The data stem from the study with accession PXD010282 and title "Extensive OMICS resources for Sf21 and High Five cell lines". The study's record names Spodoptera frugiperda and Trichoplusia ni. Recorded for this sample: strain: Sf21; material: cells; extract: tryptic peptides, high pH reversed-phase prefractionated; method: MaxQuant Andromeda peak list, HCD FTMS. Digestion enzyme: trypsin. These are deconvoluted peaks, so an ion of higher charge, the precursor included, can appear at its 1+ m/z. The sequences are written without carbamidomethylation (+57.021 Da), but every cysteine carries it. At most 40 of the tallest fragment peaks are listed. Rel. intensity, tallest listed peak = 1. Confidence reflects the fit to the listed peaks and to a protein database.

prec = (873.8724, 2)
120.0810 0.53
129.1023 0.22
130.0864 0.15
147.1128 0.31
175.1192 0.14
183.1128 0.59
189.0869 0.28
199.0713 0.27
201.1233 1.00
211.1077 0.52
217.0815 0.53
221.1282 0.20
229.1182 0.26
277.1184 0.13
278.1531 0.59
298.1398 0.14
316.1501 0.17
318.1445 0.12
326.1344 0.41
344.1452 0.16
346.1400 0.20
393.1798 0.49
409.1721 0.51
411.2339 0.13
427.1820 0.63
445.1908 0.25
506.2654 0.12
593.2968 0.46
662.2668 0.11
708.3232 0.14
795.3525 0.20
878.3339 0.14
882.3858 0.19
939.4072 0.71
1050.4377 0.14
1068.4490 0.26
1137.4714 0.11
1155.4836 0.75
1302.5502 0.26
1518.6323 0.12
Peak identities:
- y(1), 147.1128
- y(2), 278.1531
- y(3), 393.1798
- y(4), 506.2654
- y(5), 593.2968
- y(6), 708.3232
- y(7), 795.3525
- y(8), 882.3858
- y(9), 939.4072
- y(10), 1068.4490
- y(11), 1155.4836
- y(12), 1302.5502
- y(14), 1518.6323
- b(2), 229.1182
- b(3), 344.1452
- b(4), 445.1908
- y(1)-H2O, 129.1023
- y(1)-NH3, 130.0864
- y(10)-H2O, 1050.4377
- y(11)-H2O, 1137.4714
- b(2)-H2O, 211.1077
- b(3)-H2O, 326.1344
- b(4)-H2O, 427.1820
- a(2), 201.1233
- a(3), 316.1501
- int. DT-CO, 189.0869
- int. DT-H2O, 199.0713
- int. DT, 217.0815
- immonium F, 120.0810
Ranked matches: {"EVDTFSEGSSDSIDMK": "secure, 99%"}
Mods: none | Monoisotopic mass: 1745.7302 Da | Cleavages seen: 14 of 15 | Measured neutral mass: 1745.730 Da